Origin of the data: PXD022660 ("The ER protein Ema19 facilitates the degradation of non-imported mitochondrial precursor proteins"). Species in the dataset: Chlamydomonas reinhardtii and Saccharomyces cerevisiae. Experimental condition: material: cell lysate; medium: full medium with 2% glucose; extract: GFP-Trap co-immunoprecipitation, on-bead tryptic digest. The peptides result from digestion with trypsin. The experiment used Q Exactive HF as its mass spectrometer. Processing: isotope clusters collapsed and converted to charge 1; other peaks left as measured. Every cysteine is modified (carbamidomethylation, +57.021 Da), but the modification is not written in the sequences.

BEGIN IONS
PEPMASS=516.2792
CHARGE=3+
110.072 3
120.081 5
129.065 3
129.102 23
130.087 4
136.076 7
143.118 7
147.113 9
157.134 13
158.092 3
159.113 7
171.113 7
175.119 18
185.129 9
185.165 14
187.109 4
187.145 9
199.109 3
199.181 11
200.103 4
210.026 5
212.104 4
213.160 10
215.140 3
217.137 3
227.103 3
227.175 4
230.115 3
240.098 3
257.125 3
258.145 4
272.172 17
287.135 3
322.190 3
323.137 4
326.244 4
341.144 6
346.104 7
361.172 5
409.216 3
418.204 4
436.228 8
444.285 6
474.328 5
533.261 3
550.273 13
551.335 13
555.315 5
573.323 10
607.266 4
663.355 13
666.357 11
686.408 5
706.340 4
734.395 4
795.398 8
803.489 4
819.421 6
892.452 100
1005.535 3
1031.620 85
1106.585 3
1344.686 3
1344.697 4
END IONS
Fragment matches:
175.119: y1 +R
322.190: y2 +F
551.335: y4 +TK
666.357: y5 +D
795.398: y6 +E
892.452: y7 +P
1005.535: y8 +I
1106.585: y9 +T
185.129: b2 +LA
158.092: y1-NH3
1344.686: y11-H2O
157.134: a2
120.081: imm. F
Call: LAQQTIPEDTKFR (0.99)
Modified residues: none; Chemical formula: C68H111N19O22; Theoretical neutral mass: 1545.8151 Da; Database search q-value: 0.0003; Measured neutral mass: 1545.816 Da; Residues whose order the peaks leave open: L1-A2, T10-K11